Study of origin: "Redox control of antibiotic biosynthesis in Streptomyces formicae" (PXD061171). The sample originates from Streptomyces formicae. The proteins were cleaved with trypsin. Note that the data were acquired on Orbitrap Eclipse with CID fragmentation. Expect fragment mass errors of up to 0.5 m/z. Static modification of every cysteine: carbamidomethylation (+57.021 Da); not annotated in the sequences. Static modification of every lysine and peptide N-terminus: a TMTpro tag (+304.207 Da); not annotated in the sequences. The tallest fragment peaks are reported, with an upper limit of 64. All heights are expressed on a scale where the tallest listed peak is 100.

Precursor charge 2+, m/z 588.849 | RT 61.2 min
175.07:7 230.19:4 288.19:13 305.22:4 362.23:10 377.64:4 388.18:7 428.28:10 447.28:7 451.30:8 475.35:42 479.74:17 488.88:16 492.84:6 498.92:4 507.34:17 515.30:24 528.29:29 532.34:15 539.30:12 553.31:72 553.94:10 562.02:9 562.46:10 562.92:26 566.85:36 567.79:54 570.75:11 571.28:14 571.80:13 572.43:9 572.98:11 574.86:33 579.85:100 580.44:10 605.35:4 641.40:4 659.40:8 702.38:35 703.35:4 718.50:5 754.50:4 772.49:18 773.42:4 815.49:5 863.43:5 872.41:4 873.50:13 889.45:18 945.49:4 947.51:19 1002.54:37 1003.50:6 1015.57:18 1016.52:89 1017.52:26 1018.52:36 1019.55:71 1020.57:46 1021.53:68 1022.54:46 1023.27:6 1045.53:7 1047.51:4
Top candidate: GLPSLTER [0.99]
Modifications: only the fixed ones | Calculated monoisotopic mass: 1175.6835 Da | Share of listed intensity explained: 24% | Backbone bonds with an ion: 7 of 7 | Species: Streptomyces formicae | Order not fixed by the main ion series: none
Annotated peaks:
| m/z | ion |
|---|---|
| 175.07 | y1 |
| 605.35 | y5 |
| 702.38 | y6 |
| 815.49 | y7 |
| 362.23 | b1 |
| 475.35 | b2 |
| 659.40 | b4 |
| 772.49 | b5 |
| 873.50 | b6 |
| 1002.54 | b7 |
| 388.18 | y3-NH3 |
| 641.40 | b4-H2O |
| 754.50 | b5-H2O |
| 447.28 | a2 |
| 579.85 | precursor-H2O++ |
| 703.35 | y6 iso1 |
| 773.42 | b5 iso1 |
| 1003.50 | b7 iso1 |